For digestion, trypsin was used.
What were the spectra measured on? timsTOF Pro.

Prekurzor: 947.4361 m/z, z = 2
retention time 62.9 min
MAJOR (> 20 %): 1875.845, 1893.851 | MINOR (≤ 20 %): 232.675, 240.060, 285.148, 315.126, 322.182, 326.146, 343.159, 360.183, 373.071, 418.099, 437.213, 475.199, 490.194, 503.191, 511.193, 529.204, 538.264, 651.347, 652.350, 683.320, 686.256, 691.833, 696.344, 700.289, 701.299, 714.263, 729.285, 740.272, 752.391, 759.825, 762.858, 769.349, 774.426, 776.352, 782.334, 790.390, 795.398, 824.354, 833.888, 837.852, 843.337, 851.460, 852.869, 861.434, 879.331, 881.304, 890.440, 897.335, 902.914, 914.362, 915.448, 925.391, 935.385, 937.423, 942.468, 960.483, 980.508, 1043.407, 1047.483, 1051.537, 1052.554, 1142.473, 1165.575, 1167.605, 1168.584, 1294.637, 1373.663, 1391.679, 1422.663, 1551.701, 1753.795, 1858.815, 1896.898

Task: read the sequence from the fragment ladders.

Precursor m/z 947.4361, charge 2+, neutral mass 1892.858 Da.

y series, C-terminal residue first, counted from water plus a proton (19.018):
y2 322.182: +303.164 = a gap that may be F + R (this step gives no order)
y3 437.213: +115.031 = D
y4 538.264: +101.051 = T
y5 651.347: +113.083 = L/I
y6 752.391: +101.044 = T
y7 851.460: +99.069 = V
y8 980.508: +129.048 = E
y9 1051.537: +71.029 = A
y10 1165.575: +114.038 = N
y11 1294.637: +129.062 = E
y12 1391.679: +97.042 = P
y13 1551.701: +160.022 = C(+57.02)
Beyond the last y ion, up to the whole peptide (MH+): 342.16 = a gap that may be R + W (this step gives no order)

Stepping through the b ions from the N-terminus, beginning from a proton (1.007):
b 343.159: +342.152 = an unassigned stretch
b 503.191: +160.032 = C(+57.02)
b 729.285: +226.094 = a gap that may be E + P (this step gives no order)
b 843.337: +114.052 = N
b 914.362: +71.025 = A
b 1043.407: +129.045 = E
b 1142.473: +99.066 = V

The steps fix [gap 342.152]C(cam)PENAEVTLTD[gap 303.164], where a mass stands for residues that they leave open. L stands for leucine or isoleucine, which have the same mass.

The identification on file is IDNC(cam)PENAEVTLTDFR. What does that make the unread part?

342.152 = IDN (calculated 342.154)
303.164 = FR (calculated 303.170)
Total: 1892.857 Da calculated, 1892.858 Da from the precursor.

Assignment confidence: 99%
Peak identities: y2 (322.182); b3 (343.159); y3 (437.213); a4 (475.199); b4 (503.191); y4 (538.264); y5 (651.347); y12^2 (696.344); b6 (729.285); y6 (752.391); y13^2 (776.352); b7 (843.337); y7 (851.460); b8-NH3 (897.335); b8 (914.362); y8 (980.508); b9 (1043.407); y9 (1051.537); b10 (1142.473); y10 (1165.575); y11 (1294.637); y12-H2O (1373.663); y12 (1391.679); y13 (1551.701); p (1893.851)